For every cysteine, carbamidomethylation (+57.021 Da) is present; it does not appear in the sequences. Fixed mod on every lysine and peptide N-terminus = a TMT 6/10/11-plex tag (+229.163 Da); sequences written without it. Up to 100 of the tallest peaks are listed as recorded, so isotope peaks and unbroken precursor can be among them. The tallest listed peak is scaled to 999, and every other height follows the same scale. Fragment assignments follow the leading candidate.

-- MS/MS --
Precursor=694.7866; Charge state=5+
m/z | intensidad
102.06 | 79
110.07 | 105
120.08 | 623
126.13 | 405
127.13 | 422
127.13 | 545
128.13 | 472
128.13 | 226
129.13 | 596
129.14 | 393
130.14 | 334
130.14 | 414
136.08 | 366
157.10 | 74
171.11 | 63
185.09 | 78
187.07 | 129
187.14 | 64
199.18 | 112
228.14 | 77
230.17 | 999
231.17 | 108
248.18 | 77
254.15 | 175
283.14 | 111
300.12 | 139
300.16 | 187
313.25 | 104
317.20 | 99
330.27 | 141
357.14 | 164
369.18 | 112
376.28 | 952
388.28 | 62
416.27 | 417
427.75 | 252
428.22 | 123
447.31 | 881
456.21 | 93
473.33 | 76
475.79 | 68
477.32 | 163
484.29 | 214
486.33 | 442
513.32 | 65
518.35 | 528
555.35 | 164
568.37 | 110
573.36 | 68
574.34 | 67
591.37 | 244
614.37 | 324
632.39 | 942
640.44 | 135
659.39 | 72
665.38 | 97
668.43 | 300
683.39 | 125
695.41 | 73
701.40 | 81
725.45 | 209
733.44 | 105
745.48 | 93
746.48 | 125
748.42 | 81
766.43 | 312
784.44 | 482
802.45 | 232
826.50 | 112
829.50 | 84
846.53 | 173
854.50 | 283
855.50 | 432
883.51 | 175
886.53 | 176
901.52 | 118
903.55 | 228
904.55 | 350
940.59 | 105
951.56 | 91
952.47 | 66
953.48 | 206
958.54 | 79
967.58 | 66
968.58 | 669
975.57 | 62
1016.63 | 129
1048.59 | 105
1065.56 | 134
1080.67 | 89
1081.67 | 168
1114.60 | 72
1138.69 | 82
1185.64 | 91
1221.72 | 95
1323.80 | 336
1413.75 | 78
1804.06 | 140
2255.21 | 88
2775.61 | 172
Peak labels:
376.28	y1+ +K
477.32	y2+ +T
591.37	y3+ +N
733.44	y5+ +AA
846.53	y6+ +L
975.57	y7+ +E
1804.06	y13+
317.20	b1+ +S
416.27	b2+ +V
513.32	b3+ +P
614.37	b4+ +T
701.40	b5+ +S
802.45	b6+ +T
901.52	b7+ +V
1048.59	b8+ +F
573.36	y3-H2O+
574.34	y3-NH3+
829.50	y6-NH3+
958.54	y7-NH3+
683.39	b5-H2O+
784.44	b6-H2O+
883.51	b7-H2O+
388.28	a2+
228.14	int GVA
300.12	int PSD
300.16	int AVE
357.14	int PSDG
456.21	int PSDGV
659.39	int ATEK
102.06	imm(E)
120.08	imm(F)
136.08	imm(Y)
230.17	intact tag
126.13	tag reporter
127.13	tag reporter
127.13	tag reporter
128.13	tag reporter
128.13	tag reporter
129.13	tag reporter
129.14	tag reporter
130.14	tag reporter
130.14	tag reporter
231.17	intact tag isotope
First choice: SVPTSTVFYPSDGVATEKAVELAANTK - secure
Formula: C147[13C]12H256N33[15N]3O49
Precursor mass error: +0.2 ppm
Matched intensity: 51%
Backbone bonds with an ion: 15 of 26
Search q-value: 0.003
Source protein: Transketolase (TKT, P29401)
Species: Homo sapiens

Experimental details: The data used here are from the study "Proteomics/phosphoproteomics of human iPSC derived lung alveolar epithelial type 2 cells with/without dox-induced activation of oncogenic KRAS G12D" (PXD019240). Derived from Homo sapiens. Recorded for this sample: strain: iPSC line with NKX2-1 GFP and SFTPC tdTomato reporters; material: iPSC-derived alveolar epithelial type 2 cells; genotype: doxycycline-inducible KRAS G12D in AAVS1; extract: whole proteome; tmt mix: doxycycline vs vehicle. The protease used was trypsin. These spectra were measured on Q Exactive HF-X. Peaks come from MaxQuant's processed lists, in which most multiply charged fragments are given as 1+.